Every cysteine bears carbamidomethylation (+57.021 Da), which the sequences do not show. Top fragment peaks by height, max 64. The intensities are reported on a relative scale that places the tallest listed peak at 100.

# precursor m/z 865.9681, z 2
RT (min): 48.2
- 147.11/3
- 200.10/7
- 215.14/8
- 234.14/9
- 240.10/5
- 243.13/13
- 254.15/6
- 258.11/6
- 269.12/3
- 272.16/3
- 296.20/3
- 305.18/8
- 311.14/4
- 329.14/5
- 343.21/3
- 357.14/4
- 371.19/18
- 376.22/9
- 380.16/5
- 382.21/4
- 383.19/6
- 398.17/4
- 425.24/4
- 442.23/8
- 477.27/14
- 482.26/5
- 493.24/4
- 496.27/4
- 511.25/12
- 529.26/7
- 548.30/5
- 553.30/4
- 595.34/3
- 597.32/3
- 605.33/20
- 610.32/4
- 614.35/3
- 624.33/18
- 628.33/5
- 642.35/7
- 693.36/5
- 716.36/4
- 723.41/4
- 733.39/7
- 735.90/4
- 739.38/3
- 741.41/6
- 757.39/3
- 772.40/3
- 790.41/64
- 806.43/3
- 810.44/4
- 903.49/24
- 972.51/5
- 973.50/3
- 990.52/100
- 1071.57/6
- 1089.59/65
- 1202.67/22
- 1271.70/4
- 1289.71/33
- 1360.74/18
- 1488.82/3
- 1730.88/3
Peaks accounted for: y1 +K = 147.11; y2 +S = 234.14; y3 +A = 305.18; y4 +A = 376.22; y5 +T = 477.27; y6 +A = 548.30; y7 +G = 605.33; y8 +Q = 733.39; y9 +G = 790.41; y10 +L = 903.49; y11 +S = 990.52; y12 +V = 1089.59; y13 +L = 1202.67; y14 +S = 1289.71; y15 +A = 1360.74; b2 +IE = 243.13; b3 +Q = 371.19; b4 +A = 442.23; b5 +S = 529.26; b6 +L = 642.35; b7 +V = 741.41; y8-NH3 = 716.36; y9-H2O = 772.40; y11-H2O = 972.51; y11-NH3 = 973.50; y12-H2O = 1071.57; y14-H2O = 1271.70; y16-H2O++ = 735.90; b5-H2O = 511.25; b6-H2O = 624.33; b7-H2O = 723.41; b8-H2O = 810.44; a2 = 215.14; a6 = 614.35; internal QA = 200.10; internal EQ-H2O = 240.10; internal ASL-H2O = 254.15; internal EQ = 258.11; internal ASL = 272.16; internal EQA-H2O = 311.14; internal EQA = 329.14
Match: IEQASLVSLGQGATAASK (prob. 99%)
Modified residues: none; Monoisotopic mass: 1729.9210 Da; Precursor mass error: +0.4 ppm; Share of listed intensity explained: 87%; Organism: Sordaria macrospora; Order not fixed by the main ion series: I1-E2

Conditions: The biological source of the sample is Sordaria macrospora. Experimental condition: strain: R19027 (wild type); genotype: wild type; genome: PRJNA391581; material: mycelium; time: 7 days; medium: BMM liquid medium; method: trypsin digestion, pH 8. Digestion was done with trypsin.